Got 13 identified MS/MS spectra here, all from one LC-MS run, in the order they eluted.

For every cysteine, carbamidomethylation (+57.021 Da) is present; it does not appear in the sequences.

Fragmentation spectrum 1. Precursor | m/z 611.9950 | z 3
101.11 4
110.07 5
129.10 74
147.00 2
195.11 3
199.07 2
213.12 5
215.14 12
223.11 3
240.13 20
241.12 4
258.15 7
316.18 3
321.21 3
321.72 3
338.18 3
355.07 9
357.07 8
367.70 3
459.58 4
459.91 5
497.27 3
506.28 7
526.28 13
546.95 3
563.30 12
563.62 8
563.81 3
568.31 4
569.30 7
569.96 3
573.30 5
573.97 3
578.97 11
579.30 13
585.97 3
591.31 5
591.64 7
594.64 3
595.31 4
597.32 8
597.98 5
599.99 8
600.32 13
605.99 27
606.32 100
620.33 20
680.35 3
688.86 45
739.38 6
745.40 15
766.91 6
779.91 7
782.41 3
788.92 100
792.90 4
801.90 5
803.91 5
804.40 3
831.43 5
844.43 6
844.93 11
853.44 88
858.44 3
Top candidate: KESLHNNPANRRTTPV
Certainty: very high, 99%
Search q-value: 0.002; Residues the ladder does not order: P8-T13, P15-V16
Peaks accounted for: 101.11 a1 | 110.07 imm H | 215.14 y2 | 240.13 b2-H2O | 241.12 b2-NH3 | 258.15 b2 | 316.18 y3 | 338.18 internal SLH | 497.27 y13(3+) | 506.28 y9(2+) | 526.28 y14(3+) | 563.30 y10(2+) | 569.30 y15(3+) | 595.31 b5 | 605.99 precursor-H2O(3+) | 606.32 precursor-NH3(3+) | 620.33 y11(2+) | 680.35 y12-NH3(2+) | 688.86 y12(2+) | 745.40 y13(2+) | 779.91 y14-H2O(2+) | 788.92 y14(2+) | 801.90 b14-NH3(2+) | 844.43 y15-H2O(2+) | 844.93 y15-NH3(2+) | 853.44 y15(2+)

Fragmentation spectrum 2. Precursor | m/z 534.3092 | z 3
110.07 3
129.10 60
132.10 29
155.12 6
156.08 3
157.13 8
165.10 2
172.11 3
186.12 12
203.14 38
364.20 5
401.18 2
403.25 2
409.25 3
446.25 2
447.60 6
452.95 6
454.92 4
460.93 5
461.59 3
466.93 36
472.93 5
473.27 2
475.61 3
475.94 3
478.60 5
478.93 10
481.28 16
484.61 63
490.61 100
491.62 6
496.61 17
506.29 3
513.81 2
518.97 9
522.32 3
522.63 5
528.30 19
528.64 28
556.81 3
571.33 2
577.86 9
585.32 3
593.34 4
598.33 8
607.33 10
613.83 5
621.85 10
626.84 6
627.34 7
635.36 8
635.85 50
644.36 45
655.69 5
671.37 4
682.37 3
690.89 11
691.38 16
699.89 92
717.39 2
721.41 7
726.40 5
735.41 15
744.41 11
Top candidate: EDRGIRKISGTGKAL
Certainty: very high, 99%
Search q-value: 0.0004; Residues the ladder does not order: E1-D2, G4-R6, K7-S9
Peaks accounted for: 132.10 y1 | 203.14 y2 | 364.20 b6(2+) | 401.18 b3 | 452.95 y13(3+) | 528.30 b9(2+) | 528.64 precursor-NH3(3+) | 556.81 b10(2+) | 598.33 b11-H2O(2+) | 607.33 b11(2+) | 626.84 b12-H2O(2+) | 627.34 b12-H2O(2+)+i | 635.85 b12(2+) | 690.89 b13-H2O(2+) | 691.38 b13-NH3(2+) | 699.89 b13(2+) | 726.40 b14-H2O(2+) | 735.41 b14(2+)

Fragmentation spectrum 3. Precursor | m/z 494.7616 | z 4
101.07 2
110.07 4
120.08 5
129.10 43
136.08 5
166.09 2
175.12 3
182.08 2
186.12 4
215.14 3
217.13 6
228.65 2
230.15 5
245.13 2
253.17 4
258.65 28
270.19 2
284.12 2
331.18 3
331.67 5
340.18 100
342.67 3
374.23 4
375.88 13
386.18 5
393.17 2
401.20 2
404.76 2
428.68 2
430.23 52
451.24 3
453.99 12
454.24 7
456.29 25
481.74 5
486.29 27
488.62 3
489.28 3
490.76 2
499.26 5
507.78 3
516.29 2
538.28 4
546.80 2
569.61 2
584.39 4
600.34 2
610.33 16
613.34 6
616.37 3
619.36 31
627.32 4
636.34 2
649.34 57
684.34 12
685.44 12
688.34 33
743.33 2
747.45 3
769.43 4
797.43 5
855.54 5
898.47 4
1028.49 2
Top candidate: IRMTADGRLPADQRRGY
Certainty: high, 90%
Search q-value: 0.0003; Residues the ladder does not order: I1-R2, M3-D6, G7-R8, P10-D12, Q13-G16
Peaks accounted for: 101.07 imm Q | 136.08 imm Y | 182.08 y1 | 253.17 b2-NH3 | 270.19 b2 | 284.12 internal PAD | 331.67 y5-NH3(2+) | 340.18 y5(2+) | 430.23 y11(3+) | 451.24 b8(2+) | 481.74 y8(2+) | 499.26 b9-NH3(2+) | 507.78 b9(2+) | 538.28 y9(2+) | 569.61 y15(3+) | 636.34 y11-NH3(2+) | 649.34 b12(2+) | 688.34 b6

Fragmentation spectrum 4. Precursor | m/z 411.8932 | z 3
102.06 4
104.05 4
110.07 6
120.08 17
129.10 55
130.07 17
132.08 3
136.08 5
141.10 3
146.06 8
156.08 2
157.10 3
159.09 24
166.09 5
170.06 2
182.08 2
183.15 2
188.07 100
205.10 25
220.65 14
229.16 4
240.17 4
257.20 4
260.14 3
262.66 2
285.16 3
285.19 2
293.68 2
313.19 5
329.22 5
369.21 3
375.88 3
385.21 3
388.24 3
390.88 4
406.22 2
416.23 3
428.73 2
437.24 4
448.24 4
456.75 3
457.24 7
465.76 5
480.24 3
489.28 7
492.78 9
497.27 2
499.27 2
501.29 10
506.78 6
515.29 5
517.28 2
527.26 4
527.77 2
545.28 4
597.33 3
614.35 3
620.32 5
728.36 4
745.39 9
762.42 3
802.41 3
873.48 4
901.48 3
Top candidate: KKEVEMKGVW
Certainty: very high, 99%
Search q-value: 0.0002; Residues the ladder does not order: E3-E5
Peaks accounted for: 102.06 imm E | 104.05 imm M | 129.10 b2(2+) | 157.10 internal GV | 159.09 imm W | 205.10 y1 | 240.17 b2-NH3 | 257.20 b2 | 260.14 internal MK | 285.19 internal KGV | 369.21 b3-NH3 | 406.22 precursor-NH3(3+) | 416.23 internal MKGV | 428.73 b7-NH3(2+) | 437.24 b7(2+) | 456.75 b8-H2O(2+) | 457.24 b8-NH3(2+) | 465.76 b8(2+) | 489.28 y4 | 506.78 b9-NH3(2+) | 515.29 b9(2+) | 597.33 b5-NH3 | 614.35 b5 | 620.32 y5 | 728.36 b6-NH3 | 745.39 b6 | 873.48 b7

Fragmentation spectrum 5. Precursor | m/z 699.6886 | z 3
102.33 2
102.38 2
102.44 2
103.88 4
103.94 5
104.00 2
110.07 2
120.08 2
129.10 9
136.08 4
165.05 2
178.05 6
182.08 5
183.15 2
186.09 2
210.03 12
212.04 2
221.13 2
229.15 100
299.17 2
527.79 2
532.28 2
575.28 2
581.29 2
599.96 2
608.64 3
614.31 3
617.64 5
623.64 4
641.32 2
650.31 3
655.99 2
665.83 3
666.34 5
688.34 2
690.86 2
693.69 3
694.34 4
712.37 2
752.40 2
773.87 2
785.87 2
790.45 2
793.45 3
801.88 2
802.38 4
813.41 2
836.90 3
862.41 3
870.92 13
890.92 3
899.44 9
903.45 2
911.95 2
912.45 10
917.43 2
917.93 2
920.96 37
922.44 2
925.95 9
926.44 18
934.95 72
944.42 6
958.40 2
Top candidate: QGIPRAESGGKGERMADGAPL
Certainty: high, 90%
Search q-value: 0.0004; Residues the ladder does not order: Q1-G2, P4-E7, S8-R14, M15-A16, P20-L21
Peaks accounted for: 186.09 b2 | 229.15 y2 | 299.17 b3 | 532.28 b11-H2O(2+) | 693.69 precursor-H2O(3+) | 712.37 b14(2+) | 752.40 b7 | 813.41 b16(2+) | 862.41 b17-NH3(2+) | 870.92 b17(2+) | 890.92 b18-NH3(2+) | 899.44 b18(2+) | 925.95 b19-H2O(2+) | 926.44 b19-NH3(2+) | 934.95 b19(2+)

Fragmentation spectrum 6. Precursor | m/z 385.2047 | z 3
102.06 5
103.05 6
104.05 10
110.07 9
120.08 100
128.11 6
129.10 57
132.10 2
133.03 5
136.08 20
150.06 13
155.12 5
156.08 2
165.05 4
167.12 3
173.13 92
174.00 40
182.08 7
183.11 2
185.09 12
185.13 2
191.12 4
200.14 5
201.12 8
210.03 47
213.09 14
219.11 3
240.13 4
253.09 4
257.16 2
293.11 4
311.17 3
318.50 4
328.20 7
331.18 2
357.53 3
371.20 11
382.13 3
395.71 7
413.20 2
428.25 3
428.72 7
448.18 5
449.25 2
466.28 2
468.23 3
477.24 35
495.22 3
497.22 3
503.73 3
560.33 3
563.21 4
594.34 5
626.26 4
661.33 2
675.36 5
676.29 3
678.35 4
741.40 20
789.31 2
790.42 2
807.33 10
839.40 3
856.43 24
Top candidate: SIPDFQRKY
Certainty: very high, 99%
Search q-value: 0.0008; Residues the ladder does not order: S1-I2, R7-K8
Peaks accounted for: 120.08 imm F | 136.08 imm Y | 173.13 a2 | 182.08 y1 | 183.11 b2-H2O | 185.09 internal PD-CO | 201.12 b2 | 213.09 internal PD | 318.50 y7(3+) | 371.20 y5(2+) | 413.20 b4 | 428.72 y6(2+) | 449.25 y3-NH3 | 466.28 y3 | 477.24 y7(2+) | 560.33 internal FQRK | 594.34 y4 | 741.40 y5 | 839.40 y6-NH3 | 856.43 y6

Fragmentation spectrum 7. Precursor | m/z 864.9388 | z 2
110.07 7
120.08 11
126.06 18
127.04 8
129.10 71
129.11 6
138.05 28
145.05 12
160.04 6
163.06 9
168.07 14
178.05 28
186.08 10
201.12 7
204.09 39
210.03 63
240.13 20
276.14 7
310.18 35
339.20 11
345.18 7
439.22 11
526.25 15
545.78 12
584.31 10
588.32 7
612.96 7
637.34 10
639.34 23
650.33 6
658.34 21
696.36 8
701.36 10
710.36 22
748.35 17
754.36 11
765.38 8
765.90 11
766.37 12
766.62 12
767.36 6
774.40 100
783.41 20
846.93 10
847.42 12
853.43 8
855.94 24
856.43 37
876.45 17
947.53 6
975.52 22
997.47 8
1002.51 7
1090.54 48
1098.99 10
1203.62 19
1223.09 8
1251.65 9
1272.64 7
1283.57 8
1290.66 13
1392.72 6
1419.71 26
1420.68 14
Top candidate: FQGRCVKVDLSEKY
Certainty: very high, 99%
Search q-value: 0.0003; Residues the ladder does not order: F1-Q2, G3-V6
Peaks accounted for: 120.08 imm F | 201.12 internal LS | 276.14 b2 | 310.18 y2 | 345.18 internal SEK | 439.22 y3 | 526.25 y4 | 545.78 b9(2+) | 639.34 y5 | 701.36 b12-H2O(2+) | 710.36 b12(2+) | 748.35 b6 | 754.36 y6 | 765.90 b13-NH3(2+) | 774.40 b13(2+) | 853.43 y7 | 855.94 precursor-H2O(2+) | 856.43 precursor-NH3(2+) | 876.45 b7 | 947.53 a8 | 975.52 b8 | 1090.54 b9 | 1203.62 b10 | 1272.64 b11-H2O | 1290.66 b11 | 1419.71 b12

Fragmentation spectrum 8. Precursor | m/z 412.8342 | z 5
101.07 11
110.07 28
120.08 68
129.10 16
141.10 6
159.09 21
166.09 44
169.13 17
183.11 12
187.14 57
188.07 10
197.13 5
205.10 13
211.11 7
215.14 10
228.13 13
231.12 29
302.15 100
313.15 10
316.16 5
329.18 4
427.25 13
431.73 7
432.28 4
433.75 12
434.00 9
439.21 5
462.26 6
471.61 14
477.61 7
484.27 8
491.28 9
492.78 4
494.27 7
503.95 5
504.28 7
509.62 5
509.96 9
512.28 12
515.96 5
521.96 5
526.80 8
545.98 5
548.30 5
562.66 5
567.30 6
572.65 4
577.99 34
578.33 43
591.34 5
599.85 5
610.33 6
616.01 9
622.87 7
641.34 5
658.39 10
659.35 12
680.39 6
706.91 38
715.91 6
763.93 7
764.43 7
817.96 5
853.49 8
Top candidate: TINPAKRITADQALKHPW
Certainty: very high, 99%
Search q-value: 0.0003; Residues the ladder does not order: T1-I2, K6-D11, Q12-A13
Peaks accounted for: 101.07 imm Q | 110.07 imm H | 159.09 imm W | 187.14 a2 | 197.13 b2-H2O | 205.10 y1 | 215.14 b2 | 302.15 y2 | 329.18 b3 | 431.73 y7-NH3(2+) | 439.21 y3 | 521.96 y13(3+) | 567.30 y4 | 577.99 y15(3+) | 578.33 y15(3+)+i | 591.34 b11(2+) | 616.01 y16(3+) | 680.39 y5 | 764.43 b7-NH3 | 817.96 y14(2+)

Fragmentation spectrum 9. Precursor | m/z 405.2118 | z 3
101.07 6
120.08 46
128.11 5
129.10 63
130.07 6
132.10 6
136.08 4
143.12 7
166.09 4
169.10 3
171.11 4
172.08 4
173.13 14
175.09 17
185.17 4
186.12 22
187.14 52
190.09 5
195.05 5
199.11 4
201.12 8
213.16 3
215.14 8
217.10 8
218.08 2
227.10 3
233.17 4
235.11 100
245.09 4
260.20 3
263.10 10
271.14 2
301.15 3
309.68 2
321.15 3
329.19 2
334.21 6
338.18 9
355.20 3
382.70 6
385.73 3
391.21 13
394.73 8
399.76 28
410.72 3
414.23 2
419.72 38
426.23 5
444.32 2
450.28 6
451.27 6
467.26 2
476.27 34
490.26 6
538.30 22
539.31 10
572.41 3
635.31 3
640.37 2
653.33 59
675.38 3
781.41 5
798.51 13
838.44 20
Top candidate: DFLGKDSIRY
Certainty: very high, 99%
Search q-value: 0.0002; Residues the ladder does not order: D1-F2, R9-Y10
Peaks accounted for: 120.08 imm F | 136.08 imm Y | 143.12 internal LG-CO | 171.11 internal LG | 173.13 internal SI-CO | 186.12 internal GK | 201.12 internal SI | 235.11 a2 | 245.09 b2-H2O | 263.10 b2 | 301.15 internal GKD | 321.15 y2-NH3 | 338.18 y2 | 382.70 y6-NH3(2+) | 391.21 y6(2+) | 410.72 y7-H2O(2+) | 414.23 internal LGKD | 419.72 y7(2+) | 451.27 y3 | 467.26 y8-H2O(2+) | 476.27 y8(2+) | 538.30 y4 | 635.31 y5-H2O | 653.33 y5 | 781.41 y6 | 838.44 y7

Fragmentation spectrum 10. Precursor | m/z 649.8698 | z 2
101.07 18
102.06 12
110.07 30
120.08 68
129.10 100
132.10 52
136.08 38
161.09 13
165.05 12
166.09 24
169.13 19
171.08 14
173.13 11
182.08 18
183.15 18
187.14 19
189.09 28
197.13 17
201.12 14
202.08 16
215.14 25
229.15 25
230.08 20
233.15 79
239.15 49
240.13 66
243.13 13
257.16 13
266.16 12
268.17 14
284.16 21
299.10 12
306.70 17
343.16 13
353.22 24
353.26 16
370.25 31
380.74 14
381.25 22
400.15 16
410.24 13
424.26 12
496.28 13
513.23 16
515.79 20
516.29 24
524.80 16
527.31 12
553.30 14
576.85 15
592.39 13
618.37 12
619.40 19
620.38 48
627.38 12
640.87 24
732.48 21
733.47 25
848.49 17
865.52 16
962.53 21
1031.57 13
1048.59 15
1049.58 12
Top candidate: QKIGPILDNSTL
Certainty: high, 90%
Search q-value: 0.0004; Residues the ladder does not order: Q1-K2, G4-D8, N9-S10
Peaks accounted for: 101.07 a1 | 132.10 y1 | 161.09 internal ST-CO | 171.08 internal ST-H2O | 189.09 internal ST | 202.08 internal NS | 215.14 y2-H2O | 230.08 internal DN | 233.15 y2 | 239.15 b2-H2O | 240.13 b2-NH3 | 257.16 b2 | 268.17 internal IGP | 343.16 internal LDN | 353.22 b3-NH3 | 370.25 b3 | 381.25 internal IGPI | 410.24 b4-NH3 | 424.26 b8-H2O(2+) | 524.80 b10-H2O(2+) | 619.40 b6-H2O | 620.38 b6-NH3 | 640.87 precursor-H2O(2+) | 732.48 b7-H2O | 733.47 b7-NH3 | 848.49 b8-NH3 | 865.52 b8 | 962.53 b9-NH3 | 1048.59 b10-H2O

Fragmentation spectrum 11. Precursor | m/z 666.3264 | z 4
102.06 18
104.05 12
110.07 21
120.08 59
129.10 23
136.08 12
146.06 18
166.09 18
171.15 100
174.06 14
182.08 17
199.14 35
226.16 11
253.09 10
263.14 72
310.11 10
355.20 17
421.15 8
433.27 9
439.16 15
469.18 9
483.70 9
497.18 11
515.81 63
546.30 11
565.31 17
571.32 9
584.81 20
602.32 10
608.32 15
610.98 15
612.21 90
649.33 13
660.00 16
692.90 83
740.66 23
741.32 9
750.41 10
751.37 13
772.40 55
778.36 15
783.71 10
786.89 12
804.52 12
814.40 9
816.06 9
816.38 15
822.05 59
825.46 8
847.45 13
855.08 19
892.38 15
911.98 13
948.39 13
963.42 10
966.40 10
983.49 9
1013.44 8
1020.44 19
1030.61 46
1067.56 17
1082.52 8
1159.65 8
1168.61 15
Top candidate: VVDASRGEFEAGFETGGQTREHGLL
Certainty: high, 90%
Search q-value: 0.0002; Residues the ladder does not order: A4-E8, F9-E10, G12-F13, G16-Q18, T19-L25
Peaks accounted for: 102.06 imm E | 110.07 imm H | 120.08 imm F | 171.15 a2 | 199.14 b2 | 584.81 y11(2+) | 649.33 y12(2+) | 751.37 y14(2+) | 783.71 y22(3+) | 786.89 y15(2+) | 814.40 b8 | 822.05 y23(3+) | 825.46 y7 | 855.08 y24(3+) | 1067.56 y10 | 1168.61 y11

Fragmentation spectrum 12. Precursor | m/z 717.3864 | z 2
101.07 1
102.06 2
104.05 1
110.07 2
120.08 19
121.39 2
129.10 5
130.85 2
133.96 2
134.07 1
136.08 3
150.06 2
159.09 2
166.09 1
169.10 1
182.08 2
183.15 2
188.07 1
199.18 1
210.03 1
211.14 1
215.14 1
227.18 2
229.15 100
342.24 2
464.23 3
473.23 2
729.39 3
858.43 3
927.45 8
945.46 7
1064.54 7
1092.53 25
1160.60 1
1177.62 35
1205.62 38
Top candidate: RLQTTEESFIPL
Certainty: high, 90%
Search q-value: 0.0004; Residues the ladder does not order: R1-E6, P11-L12
Peaks accounted for: 101.07 imm Q | 102.06 imm E | 120.08 imm F | 211.14 y2-H2O | 229.15 y2 | 342.24 y3 | 464.23 b8-H2O(2+) | 473.23 b8(2+) | 729.39 b6 | 858.43 b7 | 927.45 b8-H2O | 945.46 b8 | 1064.54 a9 | 1092.53 b9 | 1177.62 a10 | 1205.62 b10

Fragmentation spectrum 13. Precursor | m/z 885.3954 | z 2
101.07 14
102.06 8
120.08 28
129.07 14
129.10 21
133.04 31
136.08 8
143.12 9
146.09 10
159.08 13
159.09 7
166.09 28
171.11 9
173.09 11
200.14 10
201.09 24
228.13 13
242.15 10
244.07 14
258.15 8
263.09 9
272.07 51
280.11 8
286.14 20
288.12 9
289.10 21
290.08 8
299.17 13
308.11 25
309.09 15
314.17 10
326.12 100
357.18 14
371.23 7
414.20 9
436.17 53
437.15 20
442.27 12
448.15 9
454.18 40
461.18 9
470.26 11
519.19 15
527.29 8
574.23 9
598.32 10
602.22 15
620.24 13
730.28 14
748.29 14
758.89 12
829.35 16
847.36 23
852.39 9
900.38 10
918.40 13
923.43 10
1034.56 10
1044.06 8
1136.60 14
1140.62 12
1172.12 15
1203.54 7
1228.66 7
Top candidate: SAECATQVALDGIQCF
Certainty: very high, 99%
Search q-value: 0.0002; Residues the ladder does not order: S1-A2, L10-G12
Peaks accounted for: 101.07 imm Q | 102.06 imm E | 120.08 imm F | 133.04 imm C(cam) | 159.08 b2 | 166.09 y1 | 286.14 internal LDG | 288.12 b3 | 299.17 internal QVA | 308.11 y2-H2O | 326.12 y2 | 357.18 internal ALDG | 414.20 internal DGIQ | 436.17 y3-H2O | 437.15 y3-NH3 | 448.15 b4 | 454.18 y3 | 461.18 internal CATQ | 519.19 b5 | 602.22 b6-H2O | 620.24 b6 | 730.28 b7-H2O | 748.29 b7 | 829.35 b8-H2O | 847.36 b8 | 852.39 y7 | 900.38 b9-H2O | 918.40 b9 | 923.43 y8 | 1203.54 b12

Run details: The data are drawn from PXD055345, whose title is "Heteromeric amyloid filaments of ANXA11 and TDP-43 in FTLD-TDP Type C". Organism(s): Homo sapiens. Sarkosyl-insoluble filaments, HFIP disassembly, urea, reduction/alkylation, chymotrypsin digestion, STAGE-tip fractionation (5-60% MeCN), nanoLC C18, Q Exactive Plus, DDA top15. Recorded for this sample: material: prefrontal cortex, sarkosyl-insoluble filament extract; clinical group: FTLD-TDP type C; extract: sarkosyl-insoluble, chymotrypsin digest; fraction: 3. Protein digestion was performed with chymotrypsin. Fragmentation: HCD; instrument: Q Exactive Plus.